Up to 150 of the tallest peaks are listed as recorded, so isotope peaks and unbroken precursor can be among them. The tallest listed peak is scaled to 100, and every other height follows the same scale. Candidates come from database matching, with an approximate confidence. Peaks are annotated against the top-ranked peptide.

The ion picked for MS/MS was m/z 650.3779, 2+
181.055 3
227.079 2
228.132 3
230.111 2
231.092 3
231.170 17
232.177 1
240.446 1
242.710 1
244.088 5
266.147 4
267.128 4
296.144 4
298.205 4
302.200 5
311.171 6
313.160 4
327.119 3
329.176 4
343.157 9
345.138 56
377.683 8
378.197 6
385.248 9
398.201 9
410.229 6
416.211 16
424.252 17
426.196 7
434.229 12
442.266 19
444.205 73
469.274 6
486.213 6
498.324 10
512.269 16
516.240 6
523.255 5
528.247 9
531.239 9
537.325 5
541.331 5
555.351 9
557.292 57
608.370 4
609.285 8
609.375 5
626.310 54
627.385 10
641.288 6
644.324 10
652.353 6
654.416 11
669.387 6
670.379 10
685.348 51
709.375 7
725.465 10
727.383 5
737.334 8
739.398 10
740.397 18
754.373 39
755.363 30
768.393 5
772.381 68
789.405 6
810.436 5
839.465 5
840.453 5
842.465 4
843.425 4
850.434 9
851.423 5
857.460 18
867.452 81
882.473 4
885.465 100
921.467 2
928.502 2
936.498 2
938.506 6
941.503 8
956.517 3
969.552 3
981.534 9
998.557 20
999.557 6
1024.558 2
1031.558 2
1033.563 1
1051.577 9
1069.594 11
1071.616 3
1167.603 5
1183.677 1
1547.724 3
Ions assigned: y2 +LV at 231.17 | b3 +TDQ at 345.14 | b4 +V at 444.21 | b5 +I at 557.29 | b6 +Q at 685.35 | b7 +S at 772.38 | b8 +L at 885.47 | b9 +I at 998.56 | b10 +A at 1069.59 | y7-H2O at 725.47 | b4-H2O at 426.20 | b7-H2O at 754.37 | b7-NH3 at 755.36 | b8-H2O at 867.45 | b9-NH3 at 981.53 | b10-H2O at 1051.58 | a4 at 416.21 | internal QV at 228.13 | internal IQSL at 442.27 | internal QVIQ at 469.27 | b9 isotope at 999.56
Peptide matches: {"TDQVIQSLIALV": "confident"}
Elemental formula: C58H102N14O19
Theoretical neutral mass: 1298.7446 Da
Intensity explained: 58%
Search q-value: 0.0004
Protein: Ubiquitin-conjugating enzyme E2 L3 (Ube2l3, P68037)
Position in protein: 101-112
Precursor neutral mass: 1298.741 Da
Peptide ends: one end was not made by the enzyme

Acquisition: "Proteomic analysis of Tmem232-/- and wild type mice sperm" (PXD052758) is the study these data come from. Biological source: Mus musculus. Sample details: material: sperm from caudal epididymis; time: 8 weeks old; multiplexed genotypes: Tmem232 knockout and wild type. Enzyme: trypsin. Spectra from timsTOF Pro. The peak lists were processed by MaxQuant, which moves fragments of known charge to their 1+ m/z.